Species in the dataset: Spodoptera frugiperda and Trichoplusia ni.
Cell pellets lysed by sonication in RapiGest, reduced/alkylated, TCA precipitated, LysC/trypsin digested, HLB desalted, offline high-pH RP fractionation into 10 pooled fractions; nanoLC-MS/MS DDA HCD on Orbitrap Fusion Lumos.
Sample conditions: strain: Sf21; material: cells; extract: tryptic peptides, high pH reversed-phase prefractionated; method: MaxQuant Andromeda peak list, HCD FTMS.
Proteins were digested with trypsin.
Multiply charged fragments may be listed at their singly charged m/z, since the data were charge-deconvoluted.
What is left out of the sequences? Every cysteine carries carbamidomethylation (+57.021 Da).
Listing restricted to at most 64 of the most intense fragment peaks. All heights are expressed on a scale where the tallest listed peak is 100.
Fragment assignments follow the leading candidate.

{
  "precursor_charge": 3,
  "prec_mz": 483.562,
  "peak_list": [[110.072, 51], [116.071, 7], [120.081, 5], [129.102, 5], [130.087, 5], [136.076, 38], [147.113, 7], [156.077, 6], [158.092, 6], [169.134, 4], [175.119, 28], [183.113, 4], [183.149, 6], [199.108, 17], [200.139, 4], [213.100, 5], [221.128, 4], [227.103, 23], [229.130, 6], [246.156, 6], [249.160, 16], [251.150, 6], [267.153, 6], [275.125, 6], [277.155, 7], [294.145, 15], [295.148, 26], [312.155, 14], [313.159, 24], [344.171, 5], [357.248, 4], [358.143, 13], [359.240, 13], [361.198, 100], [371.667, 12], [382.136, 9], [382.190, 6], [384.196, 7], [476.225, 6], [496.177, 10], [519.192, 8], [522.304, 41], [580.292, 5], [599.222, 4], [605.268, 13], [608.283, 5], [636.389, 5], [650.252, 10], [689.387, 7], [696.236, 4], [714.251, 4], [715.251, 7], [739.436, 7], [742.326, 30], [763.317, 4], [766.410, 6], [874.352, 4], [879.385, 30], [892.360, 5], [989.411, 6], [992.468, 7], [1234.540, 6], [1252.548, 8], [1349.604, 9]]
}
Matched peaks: 175.119 [y1 +R], 361.198 [y2 +W], 476.225 [y3 +D], 605.268 [y4 +E], 742.326 [y5 +H], 371.667 [y5(2+)], 879.385 [y6 +H], 992.468 [y7 +L], 1252.548 [y9 +EM], 1349.604 [y10 +P], 158.092 [y1-17], 344.171 [y2-17], 1234.540 [y9-18], 169.134 [a2], 199.108 [int. PE-28], 227.103 [int. PE], 251.150 [int. LH], 275.125 [int. HH], 358.143 [int. PEM], 382.136 [int. HED], 382.190 [int. MLH], 519.192 [int. HHED], 608.283 [int. PEMLH], 110.072 [imm H]
Likeliest peptide: VPEMLHHEDWR
Estimated probability: 99%
Modified residues: none
Calculated monoisotopic mass: 1447.6667 Da
Explained intensity: 53%
Bond coverage: 9 of 10
Taxon: Spodoptera frugiperda
Measured neutral mass: 1447.664 Da
Order not fixed by the main ion series: E3-M4